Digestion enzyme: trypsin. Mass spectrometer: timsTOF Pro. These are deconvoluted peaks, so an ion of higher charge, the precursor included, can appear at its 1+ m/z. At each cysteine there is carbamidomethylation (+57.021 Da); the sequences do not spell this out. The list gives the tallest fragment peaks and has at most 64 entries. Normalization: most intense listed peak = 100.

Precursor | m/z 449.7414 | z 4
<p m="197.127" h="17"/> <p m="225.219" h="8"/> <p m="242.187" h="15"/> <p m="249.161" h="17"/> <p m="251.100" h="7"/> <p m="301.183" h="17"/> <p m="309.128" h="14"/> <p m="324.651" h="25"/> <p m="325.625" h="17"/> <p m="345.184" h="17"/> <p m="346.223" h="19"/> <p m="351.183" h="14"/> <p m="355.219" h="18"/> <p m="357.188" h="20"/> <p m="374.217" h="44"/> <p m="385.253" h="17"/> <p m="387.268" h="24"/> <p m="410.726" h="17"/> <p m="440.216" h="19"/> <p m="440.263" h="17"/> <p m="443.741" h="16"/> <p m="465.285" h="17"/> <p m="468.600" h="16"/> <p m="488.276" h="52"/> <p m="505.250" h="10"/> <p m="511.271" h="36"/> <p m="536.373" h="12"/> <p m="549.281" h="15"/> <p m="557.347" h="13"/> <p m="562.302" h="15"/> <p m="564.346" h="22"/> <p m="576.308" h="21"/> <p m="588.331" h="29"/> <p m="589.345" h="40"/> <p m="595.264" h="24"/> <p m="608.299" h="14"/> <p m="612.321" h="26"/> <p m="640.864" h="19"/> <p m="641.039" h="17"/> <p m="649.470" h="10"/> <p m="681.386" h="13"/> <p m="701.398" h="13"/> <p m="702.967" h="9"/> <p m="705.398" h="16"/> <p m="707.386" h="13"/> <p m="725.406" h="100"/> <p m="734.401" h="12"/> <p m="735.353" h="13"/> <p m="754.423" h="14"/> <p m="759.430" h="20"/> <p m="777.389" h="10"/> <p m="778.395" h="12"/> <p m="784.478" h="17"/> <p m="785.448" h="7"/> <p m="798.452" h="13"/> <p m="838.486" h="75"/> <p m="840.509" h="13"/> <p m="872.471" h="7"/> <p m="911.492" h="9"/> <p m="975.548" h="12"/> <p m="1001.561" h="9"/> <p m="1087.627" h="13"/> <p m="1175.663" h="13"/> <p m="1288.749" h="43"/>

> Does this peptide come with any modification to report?
None to report.

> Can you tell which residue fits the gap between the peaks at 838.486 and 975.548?
Observed 137.062, residue mass 137.059, matched to histidine (H).

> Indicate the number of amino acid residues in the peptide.
The peptide is 16 residues long.

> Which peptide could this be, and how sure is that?
YDTQLSLHLLTHAGAR (confidence 99%)

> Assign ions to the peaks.
725.406 (y7); 838.486 (y8); 488.276 (y9^2); 374.217 (y4); 1288.749 (y12); 511.271 (y5); 588.331 (y11^2); 612.321 (y6); 759.430 (y14^2); 357.188 (y4-17); 465.285 (int. HLLT); 707.386 (y7-18); 1175.663 (y11); 975.548 (y9); 251.100 (a2)

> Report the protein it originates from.
Zinc finger protein 568 (Znf568, E9PYI1), residues 458 to 473.

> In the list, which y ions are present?
y4, y5, y6, y7, y8, y9, y11, y12 and y14.

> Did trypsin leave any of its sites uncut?
None present.

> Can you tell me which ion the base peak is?
At m/z 725.406 the ion is y7, which denotes the last 7 residues (LTHAGAR), charge 1+.